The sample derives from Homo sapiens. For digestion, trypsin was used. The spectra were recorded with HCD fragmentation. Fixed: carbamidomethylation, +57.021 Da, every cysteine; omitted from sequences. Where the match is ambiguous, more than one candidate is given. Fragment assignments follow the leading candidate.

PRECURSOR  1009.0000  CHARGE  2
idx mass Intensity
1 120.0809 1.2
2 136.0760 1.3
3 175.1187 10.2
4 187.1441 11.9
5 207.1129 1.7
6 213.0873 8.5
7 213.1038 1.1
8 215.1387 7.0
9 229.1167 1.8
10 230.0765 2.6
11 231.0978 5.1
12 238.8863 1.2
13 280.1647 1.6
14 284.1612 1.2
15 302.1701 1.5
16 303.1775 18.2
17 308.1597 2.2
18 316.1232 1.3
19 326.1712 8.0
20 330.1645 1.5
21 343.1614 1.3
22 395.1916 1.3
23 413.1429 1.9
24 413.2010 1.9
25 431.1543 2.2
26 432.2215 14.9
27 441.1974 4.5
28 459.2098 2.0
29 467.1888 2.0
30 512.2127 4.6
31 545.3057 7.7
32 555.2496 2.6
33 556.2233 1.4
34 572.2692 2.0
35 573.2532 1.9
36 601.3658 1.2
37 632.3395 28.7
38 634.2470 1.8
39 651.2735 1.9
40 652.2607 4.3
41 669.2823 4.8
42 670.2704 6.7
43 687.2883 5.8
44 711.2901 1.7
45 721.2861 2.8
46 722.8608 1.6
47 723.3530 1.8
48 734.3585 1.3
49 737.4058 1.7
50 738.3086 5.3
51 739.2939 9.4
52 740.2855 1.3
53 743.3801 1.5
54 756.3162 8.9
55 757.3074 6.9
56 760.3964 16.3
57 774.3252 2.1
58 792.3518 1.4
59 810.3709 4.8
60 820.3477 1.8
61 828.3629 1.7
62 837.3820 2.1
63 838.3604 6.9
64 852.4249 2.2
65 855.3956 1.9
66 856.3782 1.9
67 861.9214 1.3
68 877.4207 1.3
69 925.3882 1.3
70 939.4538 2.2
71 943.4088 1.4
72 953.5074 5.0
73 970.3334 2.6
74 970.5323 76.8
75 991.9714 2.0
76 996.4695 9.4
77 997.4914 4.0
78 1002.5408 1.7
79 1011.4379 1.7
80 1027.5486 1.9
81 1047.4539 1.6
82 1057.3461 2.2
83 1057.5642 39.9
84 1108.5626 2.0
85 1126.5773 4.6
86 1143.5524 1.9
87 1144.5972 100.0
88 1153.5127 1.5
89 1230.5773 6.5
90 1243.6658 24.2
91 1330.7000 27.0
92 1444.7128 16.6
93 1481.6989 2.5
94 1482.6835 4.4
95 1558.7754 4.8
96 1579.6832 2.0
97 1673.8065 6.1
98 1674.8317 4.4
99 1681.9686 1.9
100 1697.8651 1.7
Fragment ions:
175.1187	y1
187.1441	int(TI-CO)
213.0873	b2-H2O
215.1387	int(TI)
229.1167	int(ID)
230.0765	int(DN)
231.0978	b2
303.1775	y2
316.1232	int(NNS)
326.1712	b3-H2O
330.1645	int(TID)
343.1614	int(IDN)
431.1543	int(DNNS)
432.2215	y3
441.1974	b4-H2O
459.2098	b4
545.3057	y4
555.2496	b5-H2O
556.2233	b5-NH3
573.2532	b5
632.3395	y5
669.2823	b6-H2O
670.2704	b6-NH3
687.2883	b6
756.3162	b7-H2O
757.3074	b7-NH3
760.3964	y6
774.3252	b7
855.3956	b8-H2O
856.3782	b8-NH3
943.4088	b9-NH3
953.5074	y8-NH3
970.5323	y8
1047.4539	b10
1057.5642	y9
1126.5773	y10-H2O
1144.5972	y10
1243.6658	y11
1330.7000	y12
1558.7754	y14
1673.8065	y15
Plausible peptides:
- ETIDNNSVSSPLQSLQ(deam)QR	fairly confident
Chemical formula: C82H137N25O34
Theoretical neutral mass: 2015.9760 Da
Precursor mass error: +4.7 ppm
Share of listed intensity explained: 75%
Bonds covered: 15 of 17
Protein match: Eukaryotic translation initiation factor 3 subunit E (EIF3E, P60228)
Position in protein: 194-211
Precursor neutral mass: 2015.985 Da